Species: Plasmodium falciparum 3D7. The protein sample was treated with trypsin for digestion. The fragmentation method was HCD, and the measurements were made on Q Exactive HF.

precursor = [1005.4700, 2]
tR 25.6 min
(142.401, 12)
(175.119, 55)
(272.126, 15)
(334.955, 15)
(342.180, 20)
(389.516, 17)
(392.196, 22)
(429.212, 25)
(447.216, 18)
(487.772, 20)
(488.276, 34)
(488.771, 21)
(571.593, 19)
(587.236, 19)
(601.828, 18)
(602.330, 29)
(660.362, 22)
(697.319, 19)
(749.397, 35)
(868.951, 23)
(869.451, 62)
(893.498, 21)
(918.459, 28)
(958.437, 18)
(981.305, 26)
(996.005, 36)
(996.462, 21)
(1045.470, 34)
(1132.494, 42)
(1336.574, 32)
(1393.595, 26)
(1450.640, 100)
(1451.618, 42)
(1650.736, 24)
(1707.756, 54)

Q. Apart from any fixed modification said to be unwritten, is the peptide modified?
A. Modifications to report: none.

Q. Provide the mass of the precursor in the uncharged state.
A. The neutral mass is 2008.925 Da, from (m/z − 1.00728) × 2.

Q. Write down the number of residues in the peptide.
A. Length: 22 residues.

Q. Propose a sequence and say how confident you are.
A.
- SSKGSLGGGFSSGGFSGGSFSR - 99%

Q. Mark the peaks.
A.
175.119 → y1
342.180 → b4-H2O
392.196 → y3-NH3
429.212 → b5-H2O
447.216 → b5
697.319 → y7
958.437 → y10
996.462 → parent-H2O 2+
1045.470 → y11
1132.494 → y12
1336.574 → y14
1393.595 → y15
1450.640 → y16
1650.736 → y18
1707.756 → y19

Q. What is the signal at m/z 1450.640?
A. m/z 1450.640 represents y16, namely the last 16 residues (GGGFSSGGFSGGSFSR), charge 1+.